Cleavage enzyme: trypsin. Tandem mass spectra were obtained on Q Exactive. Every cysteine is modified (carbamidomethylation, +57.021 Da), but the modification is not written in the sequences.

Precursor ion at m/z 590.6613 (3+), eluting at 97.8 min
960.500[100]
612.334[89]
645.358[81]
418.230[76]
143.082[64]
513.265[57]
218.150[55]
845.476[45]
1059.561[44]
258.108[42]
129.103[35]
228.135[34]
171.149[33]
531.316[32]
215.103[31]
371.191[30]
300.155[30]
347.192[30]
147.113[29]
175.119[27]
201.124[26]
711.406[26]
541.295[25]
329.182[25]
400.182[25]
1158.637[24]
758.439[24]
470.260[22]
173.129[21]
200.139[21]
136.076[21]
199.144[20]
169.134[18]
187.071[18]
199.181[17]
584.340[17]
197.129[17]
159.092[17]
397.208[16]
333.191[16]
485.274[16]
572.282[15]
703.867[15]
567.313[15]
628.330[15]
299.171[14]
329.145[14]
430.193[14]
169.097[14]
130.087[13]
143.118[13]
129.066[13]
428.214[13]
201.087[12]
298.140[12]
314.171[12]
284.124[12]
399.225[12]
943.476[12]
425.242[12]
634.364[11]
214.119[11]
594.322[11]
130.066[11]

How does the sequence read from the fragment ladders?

Precursor m/z 590.6613, charge 3+, neutral mass 1768.962 Da.

From the C-terminus, the y series, with water plus one proton (19.018) as its origin:
y1 147.113: +128.095 = K
y2 218.150: +71.037 = A
y3 347.192: +129.042 = E
y4 418.230: +71.038 = A
y5 531.316: +113.086 = L/I
y6 645.358: +114.042 = N
y7 758.439: +113.081 = L/I
y8 845.476: +87.037 = S
y9 960.500: +115.024 = D
y10 1059.561: +99.061 = V
y11 1158.637: +99.076 = V
What is left from the last y ion to MH+: 611.33 = residues not identified by this step

b-ion ladder, read starting at the N-terminus, from a single proton (1.007):
b2 143.082: +142.075 = a mass that would fit A + A
b3 214.119: +71.037 = A
b ion 400.182: +186.063 = possibly W, or A + D, or E + G
b ion 513.265: +113.083 = L/I
b ion 612.334: +99.069 = V
b ion 711.406: +99.072 = V

Sequence with mass gaps: {142.075}A{186.063}LVVVDSLNLAEAK. I and L are not distinguished.

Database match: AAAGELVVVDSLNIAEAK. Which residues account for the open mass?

Gap 142.075 -> AA (142.074)
Gap 186.063 -> GE (186.064)
Calculated mass 1768.957 Da; observed 1768.962 Da.

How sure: 99%
Peak annotations:
  960.500 y9
  612.334 b7
  645.358 y6
  418.230 y4
  143.082 b2
  513.265 b6
  218.150 y2
  845.476 y8
  1059.561 y10
  258.108 internal AGE
  129.103 y1-H2O
  228.135 internal LN
  171.149 internal VV-CO
  531.316 y5
  215.103 internal VD
  371.191 internal AGEL
  300.155 internal GEL
  347.192 y3
  147.113 y1
  201.124 y2-NH3
  711.406 b8
  329.182 y3-H2O
  400.182 b5
  1158.637 y11
  758.439 y7
  200.139 y2-H2O
  199.144 internal VV
  187.071 internal GE
  584.340 a7
  485.274 a6
  628.330 y6-NH3
  299.171 internal NIA
  329.145 internal AAGE
  430.193 internal DSLN
  130.087 y1-NH3
  129.066 internal AG
  428.214 internal NIAE
  201.087 internal AE
  314.171 internal VVD
  399.225 internal GELV
  943.476 y9-NH3
  214.119 b3
  594.322 b7-H2O